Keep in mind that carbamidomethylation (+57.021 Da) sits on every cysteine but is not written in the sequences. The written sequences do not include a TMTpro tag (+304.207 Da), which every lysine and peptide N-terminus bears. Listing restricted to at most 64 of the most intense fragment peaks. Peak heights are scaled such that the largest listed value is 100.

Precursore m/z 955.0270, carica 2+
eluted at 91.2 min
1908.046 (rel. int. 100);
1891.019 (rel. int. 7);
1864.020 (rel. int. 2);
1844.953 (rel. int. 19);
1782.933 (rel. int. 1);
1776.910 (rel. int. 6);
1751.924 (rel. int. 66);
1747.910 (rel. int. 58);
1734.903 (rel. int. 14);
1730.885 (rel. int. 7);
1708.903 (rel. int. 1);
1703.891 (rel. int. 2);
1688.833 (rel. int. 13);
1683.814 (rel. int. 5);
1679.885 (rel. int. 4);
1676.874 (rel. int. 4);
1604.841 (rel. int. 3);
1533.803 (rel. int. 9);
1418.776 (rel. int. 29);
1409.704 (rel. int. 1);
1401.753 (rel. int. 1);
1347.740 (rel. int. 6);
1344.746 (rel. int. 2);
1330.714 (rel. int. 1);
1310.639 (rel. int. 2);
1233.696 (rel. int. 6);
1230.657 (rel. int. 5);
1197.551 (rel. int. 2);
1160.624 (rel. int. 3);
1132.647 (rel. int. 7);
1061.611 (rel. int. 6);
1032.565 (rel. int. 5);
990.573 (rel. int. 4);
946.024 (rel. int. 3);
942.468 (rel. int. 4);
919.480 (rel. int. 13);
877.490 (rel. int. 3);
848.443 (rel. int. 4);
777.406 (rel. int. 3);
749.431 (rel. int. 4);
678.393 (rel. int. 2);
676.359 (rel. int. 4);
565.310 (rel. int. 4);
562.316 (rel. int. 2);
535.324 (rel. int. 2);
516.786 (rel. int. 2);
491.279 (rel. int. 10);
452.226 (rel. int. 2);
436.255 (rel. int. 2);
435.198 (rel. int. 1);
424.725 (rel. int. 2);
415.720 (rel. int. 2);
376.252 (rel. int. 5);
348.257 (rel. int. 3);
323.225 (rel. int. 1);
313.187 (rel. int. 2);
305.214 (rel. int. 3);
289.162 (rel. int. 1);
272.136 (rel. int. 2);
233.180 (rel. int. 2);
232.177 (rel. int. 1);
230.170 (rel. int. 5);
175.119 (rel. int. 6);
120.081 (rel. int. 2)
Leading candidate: ADANTAALQAILYNR
Est. probability: 0.99
Alternative assignments: n/a
Modifications: only the fixed ones | Elemental formula: C77[13C]7H138N22[15N]2O26 | Mass error: +0.3 ppm | Intensity explained: 31% | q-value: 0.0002 | Observed mass: 1908.039 Da | Order not shown by the fragments: none
Peaks accounted for: 175.119: y1 | 289.162: y2 | 452.226: y3 | 565.310: y4 | 678.393: y5 | 749.431: y6 | 877.490: y7 | 990.573: y8 | 1061.611: y9 | 1132.647: y10 | 1233.696: y11 | 1347.740: y12 | 1418.776: y13 | 1533.803: y14 | 376.252: b1 | 491.279: b2 | 562.316: b3 | 676.359: b4 | 777.406: b5 | 848.443: b6 | 919.480: b7 | 1032.565: b8 | 1160.624: b9 | 1344.746: b11 | 272.136: y2-NH3 | 435.198: y3-NH3 | 1330.714: y12-NH3 | 1401.753: y13-NH3 | 348.257: a1 | 946.024: parent-H2O^2+ | 313.187: ALQ internal | 305.214: intact tag

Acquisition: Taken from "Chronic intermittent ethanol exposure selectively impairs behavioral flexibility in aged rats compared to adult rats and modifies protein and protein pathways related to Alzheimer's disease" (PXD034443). Origin (species): Rattus norvegicus. Experimental condition: material: hippocampus; time: young adult (8 weeks old at start); tmt mix: ethanol gavage and water gavage rats; fraction: 7. Protein digestion was performed with trypsin. MS/MS acquired on Q Exactive HF.